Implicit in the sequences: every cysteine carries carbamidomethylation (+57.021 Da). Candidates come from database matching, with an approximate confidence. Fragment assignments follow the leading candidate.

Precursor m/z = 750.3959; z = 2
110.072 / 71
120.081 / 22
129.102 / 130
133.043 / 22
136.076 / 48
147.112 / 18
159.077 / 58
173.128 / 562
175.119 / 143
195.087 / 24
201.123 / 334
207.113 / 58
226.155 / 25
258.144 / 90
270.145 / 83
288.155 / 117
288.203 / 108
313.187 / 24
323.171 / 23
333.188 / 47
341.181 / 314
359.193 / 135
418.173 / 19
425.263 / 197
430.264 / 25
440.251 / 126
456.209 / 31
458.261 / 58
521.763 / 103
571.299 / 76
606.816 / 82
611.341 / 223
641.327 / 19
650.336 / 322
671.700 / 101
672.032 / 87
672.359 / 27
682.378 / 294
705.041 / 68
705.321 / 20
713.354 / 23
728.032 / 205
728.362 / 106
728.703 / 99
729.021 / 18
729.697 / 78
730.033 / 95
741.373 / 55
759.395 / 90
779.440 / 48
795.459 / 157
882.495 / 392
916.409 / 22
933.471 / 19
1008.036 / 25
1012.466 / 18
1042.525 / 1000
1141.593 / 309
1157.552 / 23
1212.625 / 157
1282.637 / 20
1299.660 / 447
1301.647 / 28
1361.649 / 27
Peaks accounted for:
- 175.12: y1+ +R
- 288.20: y2+ +I
- 425.26: y3+ +H
- 611.34: y4+ +W
- 682.38: y5+ +A
- 795.46: y6+ +L
- 882.50: y7+ +S
- 1042.53: y8+ +C
- 521.76: y8++
- 1141.59: y9+ +V
- 571.30: y9++
- 1212.63: y10+ +A
- 606.82: y10++
- 1299.66: y11+ +S
- 650.34: y11++
- 201.12: b2+ +TV
- 288.16: b3+ +S
- 359.19: b4+ +A
- 458.26: b5+ +V
- 705.32: b7+ +CS
- 1282.64: y11-NH3+
- 641.33: y11-H2O++
- 270.15: b3-H2O+
- 341.18: b4-H2O+
- 440.25: b5-H2O+
- 173.13: a2+
- 430.26: a5+
- 159.08: int(SA)
- 258.14: int(VSA)
- 418.17: int(SAVC)
- 110.07: immonium H
- 133.04: immonium C(cam)
Rank 1: TVSAVCSLAWHIR
Match confidence: 0.99
Modifications: only the fixed ones; Chemical formula: C66H106N20O18S; Matched intensity: 78%; Observed mass: 1498.777 Da; Stretches of unproven order: T1-V2

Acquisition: The material is from Homo sapiens. Experimental condition: strain: HEK293T; material: cells. Proteolytic enzyme: trypsin. Peptide fragmentation: HCD.